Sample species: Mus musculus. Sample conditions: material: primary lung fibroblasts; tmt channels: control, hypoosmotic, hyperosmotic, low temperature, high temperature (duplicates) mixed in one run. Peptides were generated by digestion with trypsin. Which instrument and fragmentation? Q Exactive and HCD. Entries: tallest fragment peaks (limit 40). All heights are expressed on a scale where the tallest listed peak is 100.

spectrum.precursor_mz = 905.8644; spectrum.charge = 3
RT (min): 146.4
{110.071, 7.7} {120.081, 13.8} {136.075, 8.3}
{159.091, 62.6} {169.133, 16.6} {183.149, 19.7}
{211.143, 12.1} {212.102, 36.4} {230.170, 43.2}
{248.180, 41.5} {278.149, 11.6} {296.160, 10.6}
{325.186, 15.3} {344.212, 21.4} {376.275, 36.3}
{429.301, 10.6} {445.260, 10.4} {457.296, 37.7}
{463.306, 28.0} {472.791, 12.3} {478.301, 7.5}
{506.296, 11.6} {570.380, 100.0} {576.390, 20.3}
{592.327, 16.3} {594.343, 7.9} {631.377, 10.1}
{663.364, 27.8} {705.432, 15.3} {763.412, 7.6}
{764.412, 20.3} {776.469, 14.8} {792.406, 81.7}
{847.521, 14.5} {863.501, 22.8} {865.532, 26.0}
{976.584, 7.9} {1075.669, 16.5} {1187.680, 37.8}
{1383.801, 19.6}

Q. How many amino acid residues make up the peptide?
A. 21 residues.

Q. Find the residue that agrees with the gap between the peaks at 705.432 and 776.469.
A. It works out to 71.037, which fits alanine (A) (residue mass 71.037).

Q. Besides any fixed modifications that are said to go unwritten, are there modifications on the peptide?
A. Yes, list a TMT 6/10/11-plex tag on the N-terminus and a TMT 6/10/11-plex tag on K21.

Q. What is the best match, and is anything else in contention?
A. (+229.16)-NILPPTPIWAPVPNLSAELSK(+229.16)
How sure: very high, 99%

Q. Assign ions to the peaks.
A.
376.275 → y(1)
463.306 → y(2)
576.390 → y(3)
705.432 → y(4)
776.469 → y(5)
863.501 → y(6)
976.584 → y(7)
1187.680 → y(9)
594.343 → y(9) 2+
1383.801 → y(11)
344.212 → b(1)
457.296 → b(2)
570.380 → b(3)
865.532 → b(6)
1075.669 → b(8)
847.521 → b(6)-H2O
429.301 → a(2)
183.149 → internal-LP-CO
211.143 → internal-LP
212.102 → internal-PN
278.149 → internal-PPT-H2O
296.160 → internal-PPT
325.186 → internal-PNL
506.296 → internal-PPTPI
159.091 → Imm-W
230.170 → intact tag

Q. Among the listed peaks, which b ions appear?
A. b1, b2, b3, b6 and b8.